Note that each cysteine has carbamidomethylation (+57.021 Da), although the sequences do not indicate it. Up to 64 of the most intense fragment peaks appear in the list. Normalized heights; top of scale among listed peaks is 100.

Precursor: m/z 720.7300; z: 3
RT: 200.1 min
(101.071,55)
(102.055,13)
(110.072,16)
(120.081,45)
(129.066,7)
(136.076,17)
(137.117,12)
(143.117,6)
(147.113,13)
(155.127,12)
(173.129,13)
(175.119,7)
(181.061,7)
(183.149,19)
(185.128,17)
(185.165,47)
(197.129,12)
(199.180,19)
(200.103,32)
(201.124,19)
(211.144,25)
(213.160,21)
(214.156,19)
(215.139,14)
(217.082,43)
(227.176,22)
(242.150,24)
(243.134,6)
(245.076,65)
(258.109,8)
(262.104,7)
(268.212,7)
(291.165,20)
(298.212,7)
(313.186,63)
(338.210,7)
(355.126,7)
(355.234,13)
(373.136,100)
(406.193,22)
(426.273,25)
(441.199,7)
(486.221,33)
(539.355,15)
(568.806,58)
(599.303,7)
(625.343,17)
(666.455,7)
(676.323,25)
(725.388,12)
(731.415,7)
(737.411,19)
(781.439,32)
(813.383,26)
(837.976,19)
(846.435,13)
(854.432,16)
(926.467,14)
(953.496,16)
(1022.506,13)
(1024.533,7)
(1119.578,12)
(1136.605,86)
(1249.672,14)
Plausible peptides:
1) DEQILAQLLPLLHGNVN[+0.9840]GSK (99%)
Modified residues: deamidation on N17 | Chemical formula: C95H158N26O31 | Intensity explained: 72% | Bonds covered: 12 of 19 | Protein match: Chromatin assembly factor 1 subunit A (CHAF1A, Q13111) | Species: Homo sapiens
Ion assignments:
y(1)+	147.113
y(3)+	291.165
y(4)+	406.193
y(7)+	676.323
y(8)+	813.383
y(9)+	926.467
y(11)+	1136.605
y(11)++	568.806
y(12)++	625.343
y(15)++	781.439
y(16)++	837.976
b(2)+	245.076
b(3)+	373.136
b(4)+	486.221
b(5)+	599.303
y(11)-NH3+	1119.578
y(14)-NH3++	737.411
b(3)-H2O+	355.126
a(2)+	217.082
int(LP-CO)	183.149
int(LA)	185.128
int(IL-CO)	199.180
int(AQ)	200.103
int(LP)	211.144
int(QI-CO)	214.156
int(IL)	227.176
int(QI)	242.150
int(EQ)	258.109
int(ILA)	298.212
int(LAQ)	313.186
int(QIL)	355.234
int(QILA)	426.273
Imm-Q	101.071
Imm-E	102.055
Imm-H	110.072

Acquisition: Taxon: Homo sapiens. Sample conditions: material: formalin-fixed paraffin-embedded tumor tissue; clinical group: diffuse large B-cell lymphoma; mixed: patient tumor and super-SILAC cell line standard; extract: tryptic peptides, strong anion exchange fractionation. The proteins had been digested by trypsin. Note that fragmentation was by HCD.